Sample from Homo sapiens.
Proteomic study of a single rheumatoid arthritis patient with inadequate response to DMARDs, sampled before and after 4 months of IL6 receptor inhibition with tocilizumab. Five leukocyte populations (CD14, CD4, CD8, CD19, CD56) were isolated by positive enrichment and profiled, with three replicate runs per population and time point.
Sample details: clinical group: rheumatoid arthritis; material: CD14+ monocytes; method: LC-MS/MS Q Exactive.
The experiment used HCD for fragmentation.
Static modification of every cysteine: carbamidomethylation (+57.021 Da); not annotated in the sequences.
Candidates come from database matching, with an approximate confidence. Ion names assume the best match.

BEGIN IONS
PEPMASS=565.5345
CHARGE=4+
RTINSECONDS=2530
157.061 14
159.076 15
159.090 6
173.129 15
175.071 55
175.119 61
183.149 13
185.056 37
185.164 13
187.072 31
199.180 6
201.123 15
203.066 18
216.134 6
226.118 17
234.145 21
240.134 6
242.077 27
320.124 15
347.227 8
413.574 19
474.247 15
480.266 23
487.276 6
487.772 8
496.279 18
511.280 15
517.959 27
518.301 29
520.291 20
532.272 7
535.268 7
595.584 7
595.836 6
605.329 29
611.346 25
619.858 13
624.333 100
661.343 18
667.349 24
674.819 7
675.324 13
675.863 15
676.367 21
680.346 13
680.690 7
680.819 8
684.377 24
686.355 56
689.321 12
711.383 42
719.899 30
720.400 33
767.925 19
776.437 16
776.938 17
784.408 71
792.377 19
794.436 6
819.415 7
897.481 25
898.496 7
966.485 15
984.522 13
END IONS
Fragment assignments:
| m/z | ion |
|---|---|
| 175.119 | y1 |
| 619.858 | y12 2+ |
| 413.574 | y12 3+ |
| 684.377 | y13 2+ |
| 719.899 | y14 2+ |
| 480.266 | y14 3+ |
| 776.437 | y15 2+ |
| 517.959 | y15 3+ |
| 605.329 | y17 3+ |
| 624.333 | y18 3+ |
| 667.349 | y19 3+ |
| 686.355 | y20 3+ |
| 203.066 | b2 |
| 611.346 | y12-NH3 2+ |
| 675.863 | y13-NH3 2+ |
| 711.383 | y14-NH3 2+ |
| 767.925 | y15-NH3 2+ |
| 185.056 | b2-H2O |
| 242.077 | b3-H2O |
| 175.071 | a2 |
| 159.076 | internal GE-CO |
| 187.072 | internal GE |
| 320.124 | internal GDF |
| 676.367 | y13-NH3 2+ iso1 |
| 720.400 | y14 2+ iso1 |
| 776.938 | y15 2+ iso1 |
Likeliest peptide: DSGEGDFLAEGGGVRGPRVVER
Match confidence: 0.90
Modified residues: none
Formula: C94H151N31O34
Monoisotopic mass: 2258.1040 Da
Explained intensity: 60%
Residues whose order the peaks leave open: D1-S2, D6-F7, G11-E21